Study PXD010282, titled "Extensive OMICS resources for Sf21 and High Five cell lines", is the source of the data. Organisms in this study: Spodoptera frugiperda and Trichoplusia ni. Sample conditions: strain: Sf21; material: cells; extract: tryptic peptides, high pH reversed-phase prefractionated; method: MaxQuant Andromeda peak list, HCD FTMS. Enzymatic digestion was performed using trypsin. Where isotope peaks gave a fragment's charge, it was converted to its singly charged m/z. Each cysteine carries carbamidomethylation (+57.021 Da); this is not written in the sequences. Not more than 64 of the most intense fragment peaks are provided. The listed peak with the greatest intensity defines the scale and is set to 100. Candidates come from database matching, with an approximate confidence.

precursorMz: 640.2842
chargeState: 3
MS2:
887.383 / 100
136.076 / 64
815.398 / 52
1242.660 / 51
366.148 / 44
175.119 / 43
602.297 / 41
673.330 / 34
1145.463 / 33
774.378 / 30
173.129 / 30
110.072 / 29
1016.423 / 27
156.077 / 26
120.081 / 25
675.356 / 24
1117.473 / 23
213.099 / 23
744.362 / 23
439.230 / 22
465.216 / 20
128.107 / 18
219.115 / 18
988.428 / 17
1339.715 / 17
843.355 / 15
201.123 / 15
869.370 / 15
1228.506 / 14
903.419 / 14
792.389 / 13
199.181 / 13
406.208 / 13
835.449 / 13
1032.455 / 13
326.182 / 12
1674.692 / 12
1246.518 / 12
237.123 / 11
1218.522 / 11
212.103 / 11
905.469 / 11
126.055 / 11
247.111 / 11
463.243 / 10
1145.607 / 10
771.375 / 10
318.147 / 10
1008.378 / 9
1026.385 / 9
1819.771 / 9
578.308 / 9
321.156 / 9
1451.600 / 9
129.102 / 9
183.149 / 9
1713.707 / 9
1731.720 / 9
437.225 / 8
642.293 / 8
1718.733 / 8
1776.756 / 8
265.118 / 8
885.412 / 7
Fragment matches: 175.119 y1, 439.230 y3, 602.297 y4, 673.330 y5, 774.378 y6, 903.419 y7, 1032.455 y8, 1718.733 y14, 1819.771 y15, 201.123 b2, 887.383 b8, 1016.423 b9, 1145.463 b10, 1246.518 b11, 321.156 y2-NH3, 885.412 y7-H2O, 1451.600 y12-NH3, 869.370 b8-H2O, 1228.506 b11-H2O, 173.129 a2, 988.428 a9, 1117.473 a10, 1218.522 a11, 237.123 TY-CO internal, 265.118 TY internal, 136.076 immonium Y
Ranking: {"VTYSGLLDEETAYTYR plus a calcium ion in place of two protons (+37.947 Da), site not determined": "fairly high"}
Neutral mass: 1917.831 Da